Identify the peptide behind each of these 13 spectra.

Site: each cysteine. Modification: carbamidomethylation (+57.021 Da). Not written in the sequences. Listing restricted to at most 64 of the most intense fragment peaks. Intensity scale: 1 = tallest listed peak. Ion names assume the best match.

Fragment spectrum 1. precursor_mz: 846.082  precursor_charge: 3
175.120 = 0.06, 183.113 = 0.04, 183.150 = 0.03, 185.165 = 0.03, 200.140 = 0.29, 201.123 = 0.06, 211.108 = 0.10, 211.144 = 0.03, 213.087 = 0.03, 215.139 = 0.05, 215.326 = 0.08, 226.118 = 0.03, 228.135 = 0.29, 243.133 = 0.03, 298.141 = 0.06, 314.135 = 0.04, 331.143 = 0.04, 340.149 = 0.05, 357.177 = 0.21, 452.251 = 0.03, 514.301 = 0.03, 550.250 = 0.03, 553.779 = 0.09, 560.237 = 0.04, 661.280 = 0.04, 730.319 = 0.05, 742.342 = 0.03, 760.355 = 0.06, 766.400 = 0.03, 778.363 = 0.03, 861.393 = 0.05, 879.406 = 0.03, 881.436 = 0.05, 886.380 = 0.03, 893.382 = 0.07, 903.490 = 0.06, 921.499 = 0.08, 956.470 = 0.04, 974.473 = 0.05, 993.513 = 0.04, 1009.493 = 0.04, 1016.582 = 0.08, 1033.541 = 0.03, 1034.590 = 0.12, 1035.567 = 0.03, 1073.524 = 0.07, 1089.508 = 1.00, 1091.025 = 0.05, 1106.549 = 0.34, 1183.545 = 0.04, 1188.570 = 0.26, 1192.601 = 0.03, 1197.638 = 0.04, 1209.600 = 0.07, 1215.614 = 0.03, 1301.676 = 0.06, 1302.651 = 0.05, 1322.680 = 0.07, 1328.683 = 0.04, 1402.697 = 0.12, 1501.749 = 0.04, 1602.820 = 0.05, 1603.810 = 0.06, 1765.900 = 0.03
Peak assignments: TV-H2O internal = 183.113, a(2) = 200.140, TV internal = 201.123, b(2)-NH3 = 211.108, PD internal = 213.087, TL internal = 215.139, b(2) = 228.135, LE internal = 243.133, PDT internal = 314.135, b(3)-NH3 = 340.149, b(3) = 357.177, y(6) = 730.319, y(7) = 893.382, y(9) = 1089.508, y(10) = 1188.570, y(12) = 1402.697, y(14) = 1602.820, y(14) isotope = 1603.810, y(15) = 1765.900
Best hit: NLEPDTTYTVTLVPVYHEMEGK [very high]

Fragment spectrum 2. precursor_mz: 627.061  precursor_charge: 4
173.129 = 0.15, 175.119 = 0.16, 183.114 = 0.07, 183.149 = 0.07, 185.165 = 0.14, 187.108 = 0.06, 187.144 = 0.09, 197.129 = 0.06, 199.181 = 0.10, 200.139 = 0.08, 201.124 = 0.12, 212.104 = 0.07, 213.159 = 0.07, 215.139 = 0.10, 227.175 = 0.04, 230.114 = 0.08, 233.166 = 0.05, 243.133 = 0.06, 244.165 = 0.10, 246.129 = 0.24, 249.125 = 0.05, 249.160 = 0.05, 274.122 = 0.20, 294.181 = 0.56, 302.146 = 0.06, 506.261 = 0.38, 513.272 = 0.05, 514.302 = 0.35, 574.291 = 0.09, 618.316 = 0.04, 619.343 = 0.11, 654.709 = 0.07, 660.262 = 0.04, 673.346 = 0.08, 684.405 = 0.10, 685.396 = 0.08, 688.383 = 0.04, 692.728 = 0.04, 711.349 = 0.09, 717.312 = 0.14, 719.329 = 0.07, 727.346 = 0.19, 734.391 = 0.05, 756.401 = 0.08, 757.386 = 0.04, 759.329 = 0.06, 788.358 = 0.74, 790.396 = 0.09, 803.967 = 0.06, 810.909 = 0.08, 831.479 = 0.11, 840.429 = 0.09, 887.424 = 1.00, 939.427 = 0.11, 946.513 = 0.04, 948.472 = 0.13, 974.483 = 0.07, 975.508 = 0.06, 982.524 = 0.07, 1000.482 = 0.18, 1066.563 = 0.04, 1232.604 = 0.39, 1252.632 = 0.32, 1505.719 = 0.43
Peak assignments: VI-CO internal = 185.165, VI internal = 213.159, IC internal = 274.122, y(2) = 294.181, y(4) = 506.261, y(5) = 619.343, y(12) 2+ = 673.346, b(7) = 717.312, y(6) = 756.401, b(8) = 788.358, b(9) = 887.424, b(19) 2+ = 1000.482, y(11) = 1232.604, y(13) = 1505.719
Best hit: KPGDGFDAVICLGNSFAHLPDFK [high]

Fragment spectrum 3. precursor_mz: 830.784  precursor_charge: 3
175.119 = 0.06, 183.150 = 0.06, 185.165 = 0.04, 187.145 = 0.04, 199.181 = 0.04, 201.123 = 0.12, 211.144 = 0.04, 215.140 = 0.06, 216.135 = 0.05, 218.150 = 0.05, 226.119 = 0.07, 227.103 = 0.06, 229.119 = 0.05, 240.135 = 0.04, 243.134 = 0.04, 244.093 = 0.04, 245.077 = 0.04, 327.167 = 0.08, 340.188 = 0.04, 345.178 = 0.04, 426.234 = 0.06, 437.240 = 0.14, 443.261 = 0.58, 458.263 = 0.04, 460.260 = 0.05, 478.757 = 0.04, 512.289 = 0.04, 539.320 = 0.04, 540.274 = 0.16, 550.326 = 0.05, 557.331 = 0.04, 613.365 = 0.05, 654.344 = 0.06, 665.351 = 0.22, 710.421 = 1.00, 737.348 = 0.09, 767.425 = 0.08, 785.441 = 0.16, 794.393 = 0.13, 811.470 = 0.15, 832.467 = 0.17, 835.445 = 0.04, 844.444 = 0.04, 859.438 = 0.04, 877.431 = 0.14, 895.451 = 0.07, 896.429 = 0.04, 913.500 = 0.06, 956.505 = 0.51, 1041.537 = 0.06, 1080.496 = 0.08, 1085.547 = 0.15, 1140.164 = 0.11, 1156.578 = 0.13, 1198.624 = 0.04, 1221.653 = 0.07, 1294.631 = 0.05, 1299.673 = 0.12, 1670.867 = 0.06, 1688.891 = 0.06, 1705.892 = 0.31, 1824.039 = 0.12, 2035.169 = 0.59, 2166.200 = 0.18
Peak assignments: PI-CO internal = 183.150, b(2) = 201.123, PI internal = 211.144, IE-CO internal = 215.140, y(2) = 218.150, PQ internal = 226.119, EP internal = 227.103, VE internal = 229.119, b(3)-H2O = 240.135, IE internal = 243.134, DE internal = 245.077, b(4)-H2O = 327.167, PIE internal = 340.188, b(4) = 345.178, y(4)-NH3 = 426.234, EPPI internal = 437.240, y(4) = 443.261, b(5) = 458.263, b(6)-H2O = 539.320, PPIEI internal = 550.326, b(6) = 557.331, y(6) = 613.365, PPIEID internal = 665.351, y(7) = 710.421, b(8)-H2O = 767.425, b(8) = 785.441, y(8) = 811.470, y(16)-H2O 2+ = 844.444, y(11) = 1156.578, b(12) = 1221.653, y(16)-NH3 = 1688.891, y(16) = 1705.892
Best hit: LSGSIVVEPPIEIDETTPGLPQAK [very high]

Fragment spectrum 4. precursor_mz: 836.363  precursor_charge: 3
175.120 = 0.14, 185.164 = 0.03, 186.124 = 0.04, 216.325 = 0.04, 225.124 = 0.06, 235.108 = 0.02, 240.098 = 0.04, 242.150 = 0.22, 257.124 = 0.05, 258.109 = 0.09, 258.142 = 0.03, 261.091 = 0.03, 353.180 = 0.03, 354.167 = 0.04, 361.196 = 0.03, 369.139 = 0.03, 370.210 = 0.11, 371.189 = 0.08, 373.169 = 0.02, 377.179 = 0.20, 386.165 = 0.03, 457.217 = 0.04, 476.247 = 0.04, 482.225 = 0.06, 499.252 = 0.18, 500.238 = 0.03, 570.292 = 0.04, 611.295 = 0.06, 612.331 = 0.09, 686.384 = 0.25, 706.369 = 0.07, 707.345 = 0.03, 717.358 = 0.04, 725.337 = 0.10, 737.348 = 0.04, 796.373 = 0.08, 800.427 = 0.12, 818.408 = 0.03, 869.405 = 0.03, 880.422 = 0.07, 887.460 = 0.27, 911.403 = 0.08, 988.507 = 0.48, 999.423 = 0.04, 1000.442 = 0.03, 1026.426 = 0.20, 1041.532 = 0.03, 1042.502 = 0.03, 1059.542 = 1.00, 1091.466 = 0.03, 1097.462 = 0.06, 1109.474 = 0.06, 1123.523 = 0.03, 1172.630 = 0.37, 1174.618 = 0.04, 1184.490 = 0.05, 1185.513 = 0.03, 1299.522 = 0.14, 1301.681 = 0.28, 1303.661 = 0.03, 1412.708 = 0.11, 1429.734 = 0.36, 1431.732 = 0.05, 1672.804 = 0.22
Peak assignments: y(1) = 175.120, y(5)-H2O 2+ = 354.167, y(2) = 361.196, y(4) = 611.295, y(5) = 725.337, y(6) = 796.373, y(7) = 911.403, y(8) = 1026.426, b(12)-H2O = 1091.466, y(9) = 1097.462, b(12) = 1109.474, y(10) = 1184.490, y(11) = 1299.522
Best hit: YGSGSGQQSVTGVDSADDANSYWR [high]

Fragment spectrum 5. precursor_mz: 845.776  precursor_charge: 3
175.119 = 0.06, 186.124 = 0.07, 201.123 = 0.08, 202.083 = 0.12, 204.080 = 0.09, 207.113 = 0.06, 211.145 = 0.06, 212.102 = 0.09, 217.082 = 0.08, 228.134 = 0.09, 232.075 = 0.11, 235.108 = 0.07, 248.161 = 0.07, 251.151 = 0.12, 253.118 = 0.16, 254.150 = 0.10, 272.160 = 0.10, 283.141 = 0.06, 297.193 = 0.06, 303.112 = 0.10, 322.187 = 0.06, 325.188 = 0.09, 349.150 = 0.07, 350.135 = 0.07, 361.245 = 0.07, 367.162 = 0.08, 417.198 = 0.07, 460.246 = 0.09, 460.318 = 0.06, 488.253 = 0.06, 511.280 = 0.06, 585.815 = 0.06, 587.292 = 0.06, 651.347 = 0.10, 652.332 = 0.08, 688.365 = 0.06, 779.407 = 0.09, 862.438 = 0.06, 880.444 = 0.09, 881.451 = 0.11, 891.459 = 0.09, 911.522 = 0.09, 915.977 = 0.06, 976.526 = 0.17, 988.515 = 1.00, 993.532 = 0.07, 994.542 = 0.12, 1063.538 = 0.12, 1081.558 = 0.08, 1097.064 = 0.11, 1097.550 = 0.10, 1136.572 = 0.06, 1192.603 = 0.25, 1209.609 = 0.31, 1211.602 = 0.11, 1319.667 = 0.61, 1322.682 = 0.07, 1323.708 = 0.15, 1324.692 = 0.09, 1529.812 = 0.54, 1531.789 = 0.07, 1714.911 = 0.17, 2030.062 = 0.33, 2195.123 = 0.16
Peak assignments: GK internal = 186.124, TV internal = 201.123, AY-CO internal = 207.113, PL internal = 211.145, AY internal = 235.108, y(2) = 248.161, b(3)-H2O = 254.150, b(3) = 272.160, PAN internal = 283.141, b(4)-H2O = 325.188, y(3) = 361.245, y(4) = 460.318, b(5)-H2O = 488.253, b(7)-H2O = 688.365, y(8) = 891.459, y(9) = 988.515, y(20) 2+ = 1097.064, y(12) = 1319.667, y(14) = 1529.812, y(16) = 1714.911, y(19) = 2030.062
Best hit: IGTAYTVDGKPLPSFPANMDVLTK [very high]

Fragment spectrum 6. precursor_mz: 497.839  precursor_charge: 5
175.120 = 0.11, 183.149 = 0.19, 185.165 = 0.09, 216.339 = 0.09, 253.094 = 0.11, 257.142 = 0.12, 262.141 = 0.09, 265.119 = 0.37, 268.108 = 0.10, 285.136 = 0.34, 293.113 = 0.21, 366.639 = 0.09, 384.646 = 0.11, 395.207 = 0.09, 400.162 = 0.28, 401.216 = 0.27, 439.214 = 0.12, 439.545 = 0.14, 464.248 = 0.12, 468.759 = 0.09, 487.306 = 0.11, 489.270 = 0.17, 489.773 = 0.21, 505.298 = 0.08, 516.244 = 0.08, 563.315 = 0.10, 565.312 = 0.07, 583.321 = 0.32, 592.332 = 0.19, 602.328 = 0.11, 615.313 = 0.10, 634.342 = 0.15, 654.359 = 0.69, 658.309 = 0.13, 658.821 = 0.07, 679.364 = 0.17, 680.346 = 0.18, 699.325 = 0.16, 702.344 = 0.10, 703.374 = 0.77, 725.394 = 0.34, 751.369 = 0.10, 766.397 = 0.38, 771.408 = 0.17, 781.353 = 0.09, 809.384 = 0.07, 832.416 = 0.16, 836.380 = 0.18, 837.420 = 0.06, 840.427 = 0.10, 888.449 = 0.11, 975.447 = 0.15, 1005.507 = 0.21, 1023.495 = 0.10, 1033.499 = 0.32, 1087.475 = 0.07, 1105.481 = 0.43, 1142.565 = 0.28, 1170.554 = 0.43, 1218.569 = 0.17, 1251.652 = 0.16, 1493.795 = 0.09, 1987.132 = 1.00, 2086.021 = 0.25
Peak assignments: a(2) = 257.142, y(2) = 262.141, b(2) = 285.136, b(3) = 400.162, y(12) 3+ = 439.214, y(12) 3+ isotope = 439.545, y(12) 2+ = 658.309, y(6) = 699.325, y(7) = 836.380, a(9) = 1005.507, b(9) = 1033.499, y(10)-H2O = 1087.475, y(10) = 1105.481, a(10) = 1142.565, b(10) = 1170.554, y(11) = 1218.569, y(19) = 2086.021
Best hit: FHDHRPGSVHPLGPDHGGHWDK [high]

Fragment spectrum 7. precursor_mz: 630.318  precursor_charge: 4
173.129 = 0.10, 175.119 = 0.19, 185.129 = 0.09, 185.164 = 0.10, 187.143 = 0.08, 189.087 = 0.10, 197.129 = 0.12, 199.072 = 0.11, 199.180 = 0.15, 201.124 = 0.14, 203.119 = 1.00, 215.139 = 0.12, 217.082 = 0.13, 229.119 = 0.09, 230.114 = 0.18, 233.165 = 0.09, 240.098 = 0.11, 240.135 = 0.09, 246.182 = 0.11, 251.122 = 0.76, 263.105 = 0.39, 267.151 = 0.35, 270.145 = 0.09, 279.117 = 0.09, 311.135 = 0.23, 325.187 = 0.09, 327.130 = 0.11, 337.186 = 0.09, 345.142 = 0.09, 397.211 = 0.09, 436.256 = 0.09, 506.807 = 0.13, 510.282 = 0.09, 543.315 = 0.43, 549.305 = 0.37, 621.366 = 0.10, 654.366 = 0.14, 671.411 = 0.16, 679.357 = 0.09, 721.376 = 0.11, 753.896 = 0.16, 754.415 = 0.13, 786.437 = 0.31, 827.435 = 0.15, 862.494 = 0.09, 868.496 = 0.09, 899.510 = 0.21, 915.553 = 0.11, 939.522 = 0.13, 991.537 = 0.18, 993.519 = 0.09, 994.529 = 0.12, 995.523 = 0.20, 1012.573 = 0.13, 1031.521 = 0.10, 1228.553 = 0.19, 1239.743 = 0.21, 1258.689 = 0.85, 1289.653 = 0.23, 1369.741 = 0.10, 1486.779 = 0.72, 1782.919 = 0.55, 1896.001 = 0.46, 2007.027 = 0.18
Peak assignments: a(2) = 251.122, b(2) = 279.117, DTQ-H2O internal = 327.130, DTQ internal = 345.142, PGLE internal = 397.211, y(9) 2+ = 506.807, y(5) = 543.315, y(6) = 671.411, y(7) = 786.437, y(14) 2+ = 827.435, y(8) = 899.510, y(16)-H2O 2+ = 939.522, y(12) = 1369.741, y(15) = 1782.919, y(16) = 1896.001, y(17)-NH3 = 2007.027
Best hit: FMDTQIEFHELDLLDKPGLEK [very high]

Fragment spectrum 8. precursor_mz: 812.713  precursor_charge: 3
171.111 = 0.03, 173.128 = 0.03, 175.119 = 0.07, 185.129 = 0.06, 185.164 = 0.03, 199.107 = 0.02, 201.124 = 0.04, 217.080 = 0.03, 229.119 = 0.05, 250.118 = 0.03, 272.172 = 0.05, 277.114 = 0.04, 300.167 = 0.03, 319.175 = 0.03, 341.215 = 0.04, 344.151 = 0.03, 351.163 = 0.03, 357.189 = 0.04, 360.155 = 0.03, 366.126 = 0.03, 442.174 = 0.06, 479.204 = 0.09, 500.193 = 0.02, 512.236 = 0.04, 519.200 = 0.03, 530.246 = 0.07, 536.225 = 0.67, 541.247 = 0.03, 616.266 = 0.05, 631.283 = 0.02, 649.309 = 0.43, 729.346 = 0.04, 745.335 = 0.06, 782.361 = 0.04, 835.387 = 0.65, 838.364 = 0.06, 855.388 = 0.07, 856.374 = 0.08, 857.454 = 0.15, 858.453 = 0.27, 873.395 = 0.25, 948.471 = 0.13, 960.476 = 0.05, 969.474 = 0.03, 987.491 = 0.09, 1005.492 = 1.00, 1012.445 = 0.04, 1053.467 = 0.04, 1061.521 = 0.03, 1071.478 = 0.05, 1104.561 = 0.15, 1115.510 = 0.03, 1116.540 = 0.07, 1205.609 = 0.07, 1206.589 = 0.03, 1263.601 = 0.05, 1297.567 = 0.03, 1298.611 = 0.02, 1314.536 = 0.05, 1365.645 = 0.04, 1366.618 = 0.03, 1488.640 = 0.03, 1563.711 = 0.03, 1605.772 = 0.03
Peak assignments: GL internal = 171.111, TV-CO internal = 173.128, y(1) = 175.119, b(2) = 185.129, PT internal = 199.107, TV internal = 201.124, SE internal = 217.080, y(3) = 319.175, GLW internal = 357.189, y(4) = 479.204, b(5)-H2O = 512.236, y(5)-NH3 = 519.200, b(5) = 530.246, y(5) = 536.225, y(6) = 649.309, b(7) = 745.335, y(7) = 835.387, b(8)-H2O = 855.388, b(8)-NH3 = 856.374, b(8) = 873.395, y(8) = 948.471, y(9)-H2O = 987.491, y(9) = 1005.492, y(10) = 1104.561, y(11) = 1205.609, y(12) = 1365.645
Best hit: IASEETNQPTCTVGLWIGCGSR [very high]

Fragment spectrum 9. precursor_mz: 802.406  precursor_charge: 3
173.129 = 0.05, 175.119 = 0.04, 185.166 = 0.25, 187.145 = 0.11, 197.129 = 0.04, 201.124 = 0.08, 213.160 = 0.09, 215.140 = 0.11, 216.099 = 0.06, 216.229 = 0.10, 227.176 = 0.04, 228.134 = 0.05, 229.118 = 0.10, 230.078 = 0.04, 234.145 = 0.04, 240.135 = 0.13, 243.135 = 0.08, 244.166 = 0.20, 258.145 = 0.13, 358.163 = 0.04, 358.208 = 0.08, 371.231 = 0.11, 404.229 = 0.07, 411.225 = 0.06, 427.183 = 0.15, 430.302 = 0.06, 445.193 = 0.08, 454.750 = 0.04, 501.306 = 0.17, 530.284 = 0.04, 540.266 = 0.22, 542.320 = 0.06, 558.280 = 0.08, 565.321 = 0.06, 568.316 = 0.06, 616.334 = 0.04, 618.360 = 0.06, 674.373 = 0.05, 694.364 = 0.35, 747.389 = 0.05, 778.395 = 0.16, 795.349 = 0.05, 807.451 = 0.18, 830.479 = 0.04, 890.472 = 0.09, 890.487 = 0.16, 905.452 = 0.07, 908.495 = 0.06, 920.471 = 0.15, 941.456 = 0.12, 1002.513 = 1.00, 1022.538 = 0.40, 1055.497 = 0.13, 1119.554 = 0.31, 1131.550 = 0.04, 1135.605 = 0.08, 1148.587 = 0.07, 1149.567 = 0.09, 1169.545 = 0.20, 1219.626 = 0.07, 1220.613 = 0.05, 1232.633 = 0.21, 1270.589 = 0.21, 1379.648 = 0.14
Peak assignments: y(2) = 244.166, y(3) = 358.208, b(7) 2+ = 404.229, b(8) 2+ = 454.750, b(5) = 565.321, b(10) 2+ = 568.316, y(5) = 618.360, b(6) = 694.364, y(6) = 778.395, b(7) = 807.451, b(8)-H2O = 890.487, b(8) = 908.495, y(7) = 941.456, b(9) = 1022.538, y(8) = 1055.497, y(9) = 1169.545, y(10) = 1270.589
Best hit: RHATVEITNLTNNYCFLNPK [very high]

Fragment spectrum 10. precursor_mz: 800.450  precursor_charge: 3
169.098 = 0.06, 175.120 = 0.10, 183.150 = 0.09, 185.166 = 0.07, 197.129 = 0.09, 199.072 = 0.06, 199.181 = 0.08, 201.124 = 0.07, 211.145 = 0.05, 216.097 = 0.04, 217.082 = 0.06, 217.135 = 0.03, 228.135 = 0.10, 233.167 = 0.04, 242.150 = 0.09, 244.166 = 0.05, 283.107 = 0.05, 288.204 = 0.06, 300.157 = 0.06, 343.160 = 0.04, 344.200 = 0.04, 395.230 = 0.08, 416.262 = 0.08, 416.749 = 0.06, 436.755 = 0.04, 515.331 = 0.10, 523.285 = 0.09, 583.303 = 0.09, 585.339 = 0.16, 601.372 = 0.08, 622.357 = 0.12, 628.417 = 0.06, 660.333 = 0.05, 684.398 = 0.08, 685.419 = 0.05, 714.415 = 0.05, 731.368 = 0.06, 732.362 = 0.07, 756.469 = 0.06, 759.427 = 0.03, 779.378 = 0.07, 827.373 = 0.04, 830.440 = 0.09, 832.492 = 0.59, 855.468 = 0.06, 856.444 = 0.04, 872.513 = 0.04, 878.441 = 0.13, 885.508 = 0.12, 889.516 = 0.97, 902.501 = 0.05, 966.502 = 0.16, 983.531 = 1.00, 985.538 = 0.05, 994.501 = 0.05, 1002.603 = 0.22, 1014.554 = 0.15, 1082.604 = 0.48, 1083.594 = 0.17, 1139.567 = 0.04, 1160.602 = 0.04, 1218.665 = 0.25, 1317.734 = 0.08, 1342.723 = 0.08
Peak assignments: PI-CO internal = 183.150, b(2) = 197.129, SE-H2O internal = 199.072, PI internal = 211.145, SE internal = 217.082, QV internal = 228.135, IQ internal = 242.150, ELG internal = 300.157, b(3) = 344.200, y(3) = 395.230, y(7) 2+ = 416.749, y(8)-NH3 2+ = 436.755, y(4) = 523.285, b(5) = 585.339, y(5) = 622.357, b(6) = 684.398, y(7) = 832.492, b(8) = 855.468, y(8) = 889.516, b(9)-NH3 = 966.502, b(9) = 983.531, y(9) = 1002.603, b(10) = 1082.604, y(11) = 1218.665, y(12) = 1317.734
Best hit: VPFIQVGNQVVSELGPIVQFTK [very high]

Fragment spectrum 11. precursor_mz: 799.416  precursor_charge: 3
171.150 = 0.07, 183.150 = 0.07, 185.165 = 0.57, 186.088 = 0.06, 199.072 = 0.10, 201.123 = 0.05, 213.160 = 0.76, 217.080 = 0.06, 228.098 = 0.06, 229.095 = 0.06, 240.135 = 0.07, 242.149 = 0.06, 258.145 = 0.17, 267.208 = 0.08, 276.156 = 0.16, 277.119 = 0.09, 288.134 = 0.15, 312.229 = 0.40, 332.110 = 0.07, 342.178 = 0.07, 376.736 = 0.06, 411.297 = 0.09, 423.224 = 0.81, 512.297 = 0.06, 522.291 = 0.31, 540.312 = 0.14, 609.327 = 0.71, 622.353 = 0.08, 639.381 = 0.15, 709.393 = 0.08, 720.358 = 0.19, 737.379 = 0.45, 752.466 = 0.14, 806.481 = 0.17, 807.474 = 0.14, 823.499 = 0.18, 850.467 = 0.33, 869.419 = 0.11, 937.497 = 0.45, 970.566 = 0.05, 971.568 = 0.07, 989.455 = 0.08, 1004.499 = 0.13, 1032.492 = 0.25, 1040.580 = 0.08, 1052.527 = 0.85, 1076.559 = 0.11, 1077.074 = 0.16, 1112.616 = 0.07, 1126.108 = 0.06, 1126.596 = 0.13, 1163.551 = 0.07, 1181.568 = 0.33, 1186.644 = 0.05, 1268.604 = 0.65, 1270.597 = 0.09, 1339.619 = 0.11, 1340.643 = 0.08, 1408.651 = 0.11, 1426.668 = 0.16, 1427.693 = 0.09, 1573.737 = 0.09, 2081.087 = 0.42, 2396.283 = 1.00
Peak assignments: a(2) = 185.165, SE-H2O internal = 199.072, SL internal = 201.123, b(2) = 213.160, SE internal = 217.080, NN internal = 229.095, LQ internal = 242.149, y(2)-H2O = 258.145, y(2) = 276.156, FE internal = 277.119, b(3) = 312.229, SED internal = 332.110, NNL internal = 342.178, b(4) = 411.297, y(3) = 423.224, y(4) = 522.291, y(5) = 609.327, b(6)-NH3 = 622.353, b(6) = 639.381, y(6)-NH3 = 720.358, y(6) = 737.379, b(7) = 752.466, b(8)-NH3 = 806.481, b(8) = 823.499, y(7) = 850.467, y(8) = 937.497, b(9) = 970.566, b(10)-NH3 = 1040.580, y(9) = 1052.527, y(10)-H2O = 1163.551, y(10) = 1181.568, y(11) = 1268.604, y(13)-H2O = 1408.651, y(13) = 1426.668, y(14) = 1573.737
Best hit: VLVVNNLAFSASEDSLQSVFEK [very high]

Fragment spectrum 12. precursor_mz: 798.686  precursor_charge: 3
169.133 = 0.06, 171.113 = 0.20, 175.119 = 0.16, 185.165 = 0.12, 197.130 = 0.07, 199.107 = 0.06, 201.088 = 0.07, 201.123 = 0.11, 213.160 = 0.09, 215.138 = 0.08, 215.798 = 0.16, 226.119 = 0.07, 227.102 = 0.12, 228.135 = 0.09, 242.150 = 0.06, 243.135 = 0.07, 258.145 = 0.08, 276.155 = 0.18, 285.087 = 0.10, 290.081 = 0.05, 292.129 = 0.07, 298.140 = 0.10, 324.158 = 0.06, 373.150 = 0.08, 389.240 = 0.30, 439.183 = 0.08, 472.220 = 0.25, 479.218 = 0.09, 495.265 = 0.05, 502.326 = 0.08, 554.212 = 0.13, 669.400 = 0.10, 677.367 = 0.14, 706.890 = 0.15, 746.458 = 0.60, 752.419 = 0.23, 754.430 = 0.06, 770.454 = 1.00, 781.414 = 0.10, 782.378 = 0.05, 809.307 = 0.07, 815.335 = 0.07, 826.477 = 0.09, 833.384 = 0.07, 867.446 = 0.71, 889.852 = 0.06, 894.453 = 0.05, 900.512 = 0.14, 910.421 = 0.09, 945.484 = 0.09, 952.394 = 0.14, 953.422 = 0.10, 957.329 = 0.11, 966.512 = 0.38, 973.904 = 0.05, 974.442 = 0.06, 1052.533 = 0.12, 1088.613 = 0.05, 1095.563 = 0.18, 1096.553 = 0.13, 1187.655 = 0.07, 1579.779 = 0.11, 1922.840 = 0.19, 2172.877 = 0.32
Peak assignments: b(2) = 171.113, y(2)-H2O = 258.145, y(2) = 276.155, PPE internal = 324.158, AWD internal = 373.150, y(3) = 389.240, DPPE internal = 439.183, b(4) = 472.220, DSYI internal = 479.218, y(4) = 502.326, PPEDD internal = 554.212, y(6) = 752.419, y(7) = 867.446, y(17)-NH3 2+ = 953.422, y(8) = 966.512, y(9) = 1095.563, y(17) = 1922.840
Best hit: VAWDPPEDDGGCEVDSYIIEK [high]

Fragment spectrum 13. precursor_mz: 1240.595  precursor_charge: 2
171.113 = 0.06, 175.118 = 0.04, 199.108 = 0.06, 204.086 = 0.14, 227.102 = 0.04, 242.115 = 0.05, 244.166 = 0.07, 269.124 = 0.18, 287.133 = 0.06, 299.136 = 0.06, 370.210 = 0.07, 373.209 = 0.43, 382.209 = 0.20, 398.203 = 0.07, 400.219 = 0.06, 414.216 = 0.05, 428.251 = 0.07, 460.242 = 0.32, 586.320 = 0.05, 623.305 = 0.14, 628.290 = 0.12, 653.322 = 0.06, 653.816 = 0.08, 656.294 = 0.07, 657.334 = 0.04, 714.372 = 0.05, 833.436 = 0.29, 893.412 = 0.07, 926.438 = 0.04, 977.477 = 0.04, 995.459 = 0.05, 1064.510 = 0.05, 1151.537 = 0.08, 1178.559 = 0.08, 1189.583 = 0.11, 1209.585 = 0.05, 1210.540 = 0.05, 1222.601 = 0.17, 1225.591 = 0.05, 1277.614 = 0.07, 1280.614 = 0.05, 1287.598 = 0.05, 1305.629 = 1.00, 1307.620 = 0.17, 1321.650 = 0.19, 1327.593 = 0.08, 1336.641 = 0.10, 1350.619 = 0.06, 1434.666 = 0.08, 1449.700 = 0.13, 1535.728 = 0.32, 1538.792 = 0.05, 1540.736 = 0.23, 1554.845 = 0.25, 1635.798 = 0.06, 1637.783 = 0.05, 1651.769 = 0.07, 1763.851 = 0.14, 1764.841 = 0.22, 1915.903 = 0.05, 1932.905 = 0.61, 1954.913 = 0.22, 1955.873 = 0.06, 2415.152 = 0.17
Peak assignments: y(2) = 244.166, b(3)-H2O = 269.124, b(3) = 287.133, b(4)-H2O = 382.209, b(4) = 400.219, y(4) = 428.251, y(6) = 586.320, y(7) = 714.372, y(11) = 1189.583, y(12) = 1336.641, y(14) = 1535.728, y(18)-H2O = 1915.903
Best hit: NATLFPGEDAQFTCTIQSAPSPK [high]

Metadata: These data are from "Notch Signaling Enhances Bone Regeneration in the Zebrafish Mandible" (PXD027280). In terms of species, the sample is from Danio rerio. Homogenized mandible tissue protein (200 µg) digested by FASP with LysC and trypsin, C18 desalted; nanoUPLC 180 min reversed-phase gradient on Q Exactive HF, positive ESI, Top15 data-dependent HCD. Digestion enzyme: trypsin. These spectra were measured on Q Exactive HF. Processing: isotope clusters collapsed and converted to charge 1; other peaks left as measured.